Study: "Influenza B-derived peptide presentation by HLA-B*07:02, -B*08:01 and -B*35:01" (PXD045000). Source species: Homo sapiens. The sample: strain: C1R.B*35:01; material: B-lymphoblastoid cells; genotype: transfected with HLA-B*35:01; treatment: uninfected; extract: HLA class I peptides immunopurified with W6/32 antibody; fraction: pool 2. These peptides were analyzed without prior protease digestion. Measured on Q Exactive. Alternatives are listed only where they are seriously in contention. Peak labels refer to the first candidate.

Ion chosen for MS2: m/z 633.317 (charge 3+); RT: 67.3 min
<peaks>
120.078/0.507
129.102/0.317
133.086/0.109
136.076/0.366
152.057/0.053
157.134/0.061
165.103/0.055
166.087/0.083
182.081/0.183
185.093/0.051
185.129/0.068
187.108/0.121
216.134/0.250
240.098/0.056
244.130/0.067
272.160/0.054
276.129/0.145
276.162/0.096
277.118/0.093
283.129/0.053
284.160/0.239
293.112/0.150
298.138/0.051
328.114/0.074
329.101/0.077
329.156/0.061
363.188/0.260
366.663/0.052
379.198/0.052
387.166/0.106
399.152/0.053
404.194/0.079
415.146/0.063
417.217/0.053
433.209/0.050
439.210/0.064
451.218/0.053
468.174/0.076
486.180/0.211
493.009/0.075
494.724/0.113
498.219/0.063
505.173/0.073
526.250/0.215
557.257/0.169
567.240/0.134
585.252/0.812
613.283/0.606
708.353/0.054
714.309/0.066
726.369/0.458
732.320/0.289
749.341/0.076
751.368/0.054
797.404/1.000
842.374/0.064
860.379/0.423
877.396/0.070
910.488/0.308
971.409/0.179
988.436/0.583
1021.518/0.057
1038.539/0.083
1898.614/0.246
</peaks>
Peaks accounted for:
ion	m/z
y3	363.188
y4	526.250
y5	613.283
y6	726.369
y7	797.404
y8	910.488
y9	1038.539
b2	185.093
b4	415.146
b5	486.180
b6	585.252
b7	732.320
b8	860.379
b9	988.436
y5-H2O^2+	298.138
y6-H2O	708.353
y9-NH3	1021.518
b5-H2O	468.174
b6-H2O	567.240
b7-H2O	714.309
b8-H2O	842.374
b9-NH3	971.409
a6	557.257
int(IA-CO)	157.134
int(IA)	185.129
int(SK)	216.134
int(ALS)	272.160
int(PDD)	328.114
int(YSK)	379.198
int(PDDA)	399.152
int(FQQ)	404.194
int(DAVF)	433.209
int(LSYS)	451.218
int(PDDAV)	498.219
imm. Y	136.076
Sequences that fit:
- SPDDAVFQQIALSYSKE (prob. 99%)
Chemical formula: C84H128N20O30
Bonds covered: 12 of 16
Source protein: Carboxypeptidase D (CPD, O75976)
Location: 694-710
Organism: Homo sapiens
Observed mass: 1896.929 Da
Stretches of unproven order: S1-P2, S15-E17